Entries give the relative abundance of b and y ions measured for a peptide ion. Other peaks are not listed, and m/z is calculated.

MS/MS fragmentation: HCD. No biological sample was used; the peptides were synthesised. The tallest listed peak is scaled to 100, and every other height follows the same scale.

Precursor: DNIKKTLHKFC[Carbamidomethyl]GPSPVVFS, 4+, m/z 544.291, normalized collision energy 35
106.050 | 86 "y1"
230.077 | 33 "b2"
253.118 | 96 "y2"
343.161 | 8 "b3"
350.703 | 1 "b6++"
451.255 | 1 "y4"
462.583 | 1 "b11+++"
471.256 | 2 "b4"
475.775 | 9 "b8++"
481.591 | 4 "b12+++"
513.942 | 8 "b13+++"
542.952 | 49 "b14+++"
548.308 | 2 "y5"
575.303 | 100 "b15+++"
608.326 | 44 "b16+++"
613.356 | 2 "b10++"
635.340 | 4 "y6"
641.349 | 9 "b17+++"
693.372 | 7 "b11++"
700.399 | 3 "b6"
721.882 | 11 "b12++"
770.409 | 6 "b13++"
813.483 | 5 "b7"
813.925 | 46 "b14++"
862.451 | 4 "b15++"
911.985 | 61 "b16++"
950.542 | 5 "b8"
961.519 | 6 "b17++"

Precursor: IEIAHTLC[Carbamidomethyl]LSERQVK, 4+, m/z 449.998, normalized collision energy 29
147.113 | 100 "y1"
243.134 | 47 "b2"
427.255 | 12 "b4"
457.578 | 68 "y11+++"
481.258 | 58 "y12+++"
510.269 | 18 "y8++"
518.952 | 62 "y13+++"
561.966 | 80 "y14+++"
566.811 | 28 "y9++"
569.800 | 23 "b10++"
617.335 | 94 "y10++"
685.864 | 44 "y11++"
712.372 | 24 "b12++"
721.383 | 67 "y12++"
746.416 | 26 "y6"
859.500 | 9 "y7"

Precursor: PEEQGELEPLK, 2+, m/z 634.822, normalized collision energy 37
147.113 | 44 "y1"
227.103 | 69 "b2"
260.197 | 21 "y2"
356.145 | 31 "b3"
357.250 | 100 "y3"
484.204 | 13 "b4"
486.292 | 10 "y4"
541.225 | 5 "b5"
599.376 | 8 "y5"
670.268 | 10 "b6"
728.419 | 7 "y6"
783.352 | 8 "b7"
785.440 | 13 "y7"
912.395 | 11 "b8"
913.499 | 8 "y8"
1042.542 | 21 "y9"
1171.584 | 13 "y10"

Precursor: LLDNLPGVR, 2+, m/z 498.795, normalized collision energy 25
175.119 | 3 "y1"
214.634 | 1 "y4++"
227.175 | 30 "b2"
271.176 | 1 "y5++"
274.187 | 1 "y2"
328.198 | 1 "y6++"
331.209 | 3 "y3"
342.202 | 8 "b3"
385.711 | 1 "y7++"
428.262 | 73 "y4"
442.253 | 6 "y8++"
456.245 | 11 "b4"
541.346 | 12 "y5"
569.329 | 10 "b5"
655.389 | 18 "y6"
666.382 | 1 "b6"
723.404 | 1 "b7"
770.416 | 100 "y7"
822.472 | 1 "b8"
883.500 | 12 "y8"

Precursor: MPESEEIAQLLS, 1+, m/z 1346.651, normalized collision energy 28
229.101 | 3 "b2"
358.143 | 10 "b3"
445.175 | 6 "b4"
460.277 | 4 "y4"
531.314 | 1 "y5"
574.218 | 20 "b5"
644.398 | 2 "y6"
703.260 | 88 "b6"
816.344 | 87 "b7"
887.382 | 60 "b8"
1015.440 | 100 "b9"
1128.524 | 93 "b10"
1215.610 | 2 "y11"
1241.608 | 27 "b11"